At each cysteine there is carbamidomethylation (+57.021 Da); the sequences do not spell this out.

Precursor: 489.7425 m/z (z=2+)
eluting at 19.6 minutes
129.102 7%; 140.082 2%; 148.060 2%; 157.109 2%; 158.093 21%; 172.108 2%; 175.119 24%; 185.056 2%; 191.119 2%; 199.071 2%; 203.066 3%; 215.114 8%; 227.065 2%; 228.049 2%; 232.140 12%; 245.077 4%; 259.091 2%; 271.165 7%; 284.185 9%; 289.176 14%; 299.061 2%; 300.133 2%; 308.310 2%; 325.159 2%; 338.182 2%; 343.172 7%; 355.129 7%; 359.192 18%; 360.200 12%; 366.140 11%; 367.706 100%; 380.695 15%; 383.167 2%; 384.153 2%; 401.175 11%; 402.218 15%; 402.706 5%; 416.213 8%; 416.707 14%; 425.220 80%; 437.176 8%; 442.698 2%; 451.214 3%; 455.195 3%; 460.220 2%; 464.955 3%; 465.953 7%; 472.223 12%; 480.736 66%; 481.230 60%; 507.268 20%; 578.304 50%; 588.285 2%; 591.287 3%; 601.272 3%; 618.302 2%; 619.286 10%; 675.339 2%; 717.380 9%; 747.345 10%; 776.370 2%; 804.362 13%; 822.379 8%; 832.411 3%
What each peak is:
175.119 → y1 +R
232.140 → y2 +G
360.200 → y3 +Q
507.268 → y4 +F
578.304 → y5 +A
367.706 → y6^2+ +R
425.220 → y7^2+ +D
245.077 → b2 +ED
401.175 → b3 +R
619.286 → b5 +AF
747.345 → b6 +Q
804.362 → b7 +G
157.109 → y1-H2O
158.093 → y1-NH3
215.114 → y2-NH3
343.172 → y3-NH3
717.380 → y6-NH3
359.192 → y6-NH3^2+
832.411 → y7-NH3
416.213 → y7-H2O^2+
416.707 → y7-NH3^2+
227.065 → b2-H2O
383.167 → b3-H2O
384.153 → b3-NH3
455.195 → b4-NH3
601.272 → b5-H2O
591.287 → a5
776.370 → a7
480.736 → precursor-H2O^2+
481.230 → precursor-NH3^2+
Likeliest peptide: EDRAFQGR - confident, 99%
Mods: none; Precursor error: +2.6 ppm; Cleavages seen: 7 of 7; Neutral mass: 977.470 Da; Cleavage: one end was not made by the enzyme

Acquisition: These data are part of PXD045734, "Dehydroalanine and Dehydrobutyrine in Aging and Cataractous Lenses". Sample organism: Homo sapiens. The sample: material: lens fiber cells; extract: urea-insoluble fraction; lens region: outer nucleus. The proteins had been digested by trypsin. How were the spectra acquired? On Q Exactive, using HCD.